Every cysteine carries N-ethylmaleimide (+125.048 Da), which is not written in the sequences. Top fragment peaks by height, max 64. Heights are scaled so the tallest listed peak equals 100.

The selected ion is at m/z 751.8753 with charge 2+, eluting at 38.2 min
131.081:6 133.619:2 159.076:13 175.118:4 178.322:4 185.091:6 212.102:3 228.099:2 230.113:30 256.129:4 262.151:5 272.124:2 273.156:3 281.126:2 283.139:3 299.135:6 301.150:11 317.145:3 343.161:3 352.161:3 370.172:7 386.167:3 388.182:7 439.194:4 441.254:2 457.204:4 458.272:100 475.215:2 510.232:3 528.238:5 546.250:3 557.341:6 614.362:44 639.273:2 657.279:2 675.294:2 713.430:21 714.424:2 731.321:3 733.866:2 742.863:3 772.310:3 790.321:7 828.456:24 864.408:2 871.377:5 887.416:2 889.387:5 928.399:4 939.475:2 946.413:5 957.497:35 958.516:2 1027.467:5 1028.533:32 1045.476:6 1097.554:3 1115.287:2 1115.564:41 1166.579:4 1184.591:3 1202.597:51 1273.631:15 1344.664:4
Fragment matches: 175.118 (y1+ +R) | 262.151 (y2+ +S) | 458.272 (y4+ +PV) | 557.341 (y5+ +V) | 614.362 (y6+ +G) | 713.430 (y7+ +V) | 828.456 (y8+ +D) | 957.497 (y9+ +E) | 1028.533 (y10+ +A) | 1115.564 (y11+ +S) | 1202.597 (y12+ +S) | 1273.631 (y13+ +A) | 1344.664 (y14+ +A) | 159.076 (b2+ +SA) | 230.113 (b3+ +A) | 301.150 (b4+ +A) | 388.182 (b5+ +S) | 475.215 (b6+ +S) | 546.250 (b7+ +A) | 675.294 (b8+ +E) | 790.321 (b9+ +D) | 889.387 (b10+ +V) | 946.413 (b11+ +G) | 1045.476 (b12+ +V) | 1097.554 (y11-H2O+) | 1184.591 (y12-H2O+) | 212.102 (b3-H2O+) | 283.139 (b4-H2O+) | 370.172 (b5-H2O+) | 457.204 (b6-H2O+) | 528.238 (b7-H2O+) | 657.279 (b8-H2O+) | 772.310 (b9-H2O+) | 871.377 (b10-H2O+) | 928.399 (b11-H2O+) | 1027.467 (b12-H2O+) | 131.081 (a2+) | 273.156 (a4+) | 742.863 (prec-H2O++) | 272.124 (DVG internal) | 317.145 (AASS internal)
Match: SAAASSAEDVGVPVSR
Assignment confidence: near certain
Source protein: polynucleotide adenylyltransferase (FGENESH: predicted gene_10.208, A0A0K3CM36) | Position in protein: 119-134 | Species: Rhodotorula toruloides | Precursor neutral mass: 1501.736 Da | Order taken from the database: S1-A2, P13-V14

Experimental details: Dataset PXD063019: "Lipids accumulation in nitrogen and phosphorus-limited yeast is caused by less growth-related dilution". Species in the dataset: Yarrowia lipolytica and Rhodotorula toruloides. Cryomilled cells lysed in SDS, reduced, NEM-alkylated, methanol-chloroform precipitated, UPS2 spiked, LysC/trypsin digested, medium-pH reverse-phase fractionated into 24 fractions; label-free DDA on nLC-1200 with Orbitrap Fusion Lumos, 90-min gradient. Sample conditions: strain: IFO0880; material: cells; method: label-free data-dependent acquisition, Orbitrap Fusion Lumos. The protease here was trypsin. The fragments were produced by HCD.